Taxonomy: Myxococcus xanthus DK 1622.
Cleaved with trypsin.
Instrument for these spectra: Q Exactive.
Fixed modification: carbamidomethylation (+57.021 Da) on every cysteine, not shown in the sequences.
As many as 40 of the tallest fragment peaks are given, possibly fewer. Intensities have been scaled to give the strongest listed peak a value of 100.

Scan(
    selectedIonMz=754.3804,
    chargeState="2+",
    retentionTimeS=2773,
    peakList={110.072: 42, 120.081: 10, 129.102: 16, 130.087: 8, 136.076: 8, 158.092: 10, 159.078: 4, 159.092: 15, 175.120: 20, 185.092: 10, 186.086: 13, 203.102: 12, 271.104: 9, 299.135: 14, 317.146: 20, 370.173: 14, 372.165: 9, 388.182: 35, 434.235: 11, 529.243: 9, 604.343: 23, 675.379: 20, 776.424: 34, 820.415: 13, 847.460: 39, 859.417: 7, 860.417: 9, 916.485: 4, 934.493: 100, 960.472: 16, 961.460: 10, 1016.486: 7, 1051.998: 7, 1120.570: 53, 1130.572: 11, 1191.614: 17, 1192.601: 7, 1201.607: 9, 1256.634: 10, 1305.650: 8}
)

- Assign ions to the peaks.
  175.120 [y1 +R], 434.235 [y4 +STA], 604.343 [y6 +GL], 675.379 [y7 +A], 776.424 [y8 +T], 847.460 [y9 +A], 934.493 [y10 +S], 1120.570 [y11 +W], 1191.614 [y12 +A], 1305.650 [y13 +N], 203.102 [b2 +TT], 317.146 [b3 +N], 388.182 [b4 +A], 158.092 [y1-NH3], 916.485 [y10-H2O], 185.092 [b2-H2O], 299.135 [b3-H2O], 370.173 [b4-H2O], 159.078 [SA internal], 186.086 [NA internal], 372.165 [NAW internal], 159.092 [W immonium]

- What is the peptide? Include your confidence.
  TTNAWSATAGLSTAR, probability 99%

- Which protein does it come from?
  Kelch motif/HYR domain protein (MXAN_6245, Q1CYZ9), residues 658 to 672.